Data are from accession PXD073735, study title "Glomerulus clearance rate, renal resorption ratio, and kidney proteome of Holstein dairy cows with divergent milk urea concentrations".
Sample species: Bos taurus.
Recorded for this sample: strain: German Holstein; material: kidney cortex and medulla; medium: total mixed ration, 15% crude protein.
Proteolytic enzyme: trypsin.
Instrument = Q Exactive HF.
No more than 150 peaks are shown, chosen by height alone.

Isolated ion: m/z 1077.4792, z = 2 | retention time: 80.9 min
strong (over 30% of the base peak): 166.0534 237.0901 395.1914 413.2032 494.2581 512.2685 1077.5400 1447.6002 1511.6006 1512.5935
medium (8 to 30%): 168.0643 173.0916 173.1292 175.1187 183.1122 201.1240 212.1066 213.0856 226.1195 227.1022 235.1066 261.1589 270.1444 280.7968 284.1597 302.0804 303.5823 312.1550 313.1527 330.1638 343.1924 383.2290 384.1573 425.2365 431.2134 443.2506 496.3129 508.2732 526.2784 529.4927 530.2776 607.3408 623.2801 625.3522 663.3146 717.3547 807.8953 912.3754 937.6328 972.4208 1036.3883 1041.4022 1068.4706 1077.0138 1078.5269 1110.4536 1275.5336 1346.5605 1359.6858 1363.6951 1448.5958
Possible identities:
1. ETVTVLPGASYFSSDESFAM[Oxidation], fairly high
PTMs: oxidation on M20 | Elemental formula: C95H140N20O35S | Calculated monoisotopic mass: 2152.9511 Da | Bonds covered: 8 of 19 | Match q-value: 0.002 | Observed mass: 2152.944 Da | Termini: one end was not made by the enzyme | Residues whose order the peaks leave open: E1-V3, P7-Y11, F12-S17
Peak annotations: 237.0901 = y2, 1511.6006 = y14, 413.2032 = b4-H2O, 512.2685 = b5-H2O, 166.0534 = y1, 1447.6002 = y14-CH4SO, 1512.5935 = y14+i, 625.3522 = b6-H2O, 201.1240 = TV internal, 530.2776 = b5, 384.1573 = y3, 312.1550 = b3-H2O, 1448.5958 = y14-CH4SO+i, 173.0916 = y2-CH4SO, 330.1638 = b3, 213.0856 = b2-H2O, 183.1122 = TV-H2O internal, 226.1195 = PGA internal, 173.1292 = TV-CO internal, 431.2134 = b4, 313.1527 = PGAS internal, 623.2801 = PGASYF internal, 1036.3883 = y9, 235.1066 = FS internal, 1068.4706 = prec-H2O²⁺